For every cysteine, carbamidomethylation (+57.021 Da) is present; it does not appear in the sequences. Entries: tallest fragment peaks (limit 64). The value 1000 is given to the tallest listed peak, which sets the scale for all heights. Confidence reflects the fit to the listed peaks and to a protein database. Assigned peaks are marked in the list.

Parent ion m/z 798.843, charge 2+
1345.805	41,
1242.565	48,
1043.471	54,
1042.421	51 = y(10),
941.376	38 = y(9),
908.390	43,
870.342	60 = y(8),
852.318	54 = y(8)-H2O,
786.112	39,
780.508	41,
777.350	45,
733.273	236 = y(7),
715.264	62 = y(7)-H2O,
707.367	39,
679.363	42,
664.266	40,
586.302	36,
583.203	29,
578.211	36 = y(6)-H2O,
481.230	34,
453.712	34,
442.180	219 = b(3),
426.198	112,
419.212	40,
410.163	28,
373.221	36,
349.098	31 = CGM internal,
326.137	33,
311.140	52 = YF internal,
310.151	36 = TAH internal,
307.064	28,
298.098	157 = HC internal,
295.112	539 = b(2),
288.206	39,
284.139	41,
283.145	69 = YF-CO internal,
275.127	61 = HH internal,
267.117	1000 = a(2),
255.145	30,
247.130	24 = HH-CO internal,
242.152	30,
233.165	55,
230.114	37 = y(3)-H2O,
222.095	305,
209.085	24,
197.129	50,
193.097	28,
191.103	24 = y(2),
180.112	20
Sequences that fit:
#1 MYFLTAHHCGMGTA [0.99]
Modifications: only the fixed ones
Chemical formula: C69H101N19O19S3
Calculated mass: 1595.6683 Da
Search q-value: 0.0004
Measured neutral mass: 1595.671 Da

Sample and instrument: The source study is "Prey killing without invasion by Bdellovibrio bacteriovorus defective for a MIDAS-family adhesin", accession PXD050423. Experimental condition: organism: Escherichia coli prey with Bdellovibrio bacteriovorus predator; strain: B. bacteriovorus HD100 Δbd0875 on E. coli S17-1; material: empty bdelloplasts enriched by Percoll gradient; genotype: predator deletion of bd0875 (MIDAS adhesin). Digestion was done with trypsin. Peptides were fragmented with HCD and the spectra were recorded on Q Exactive.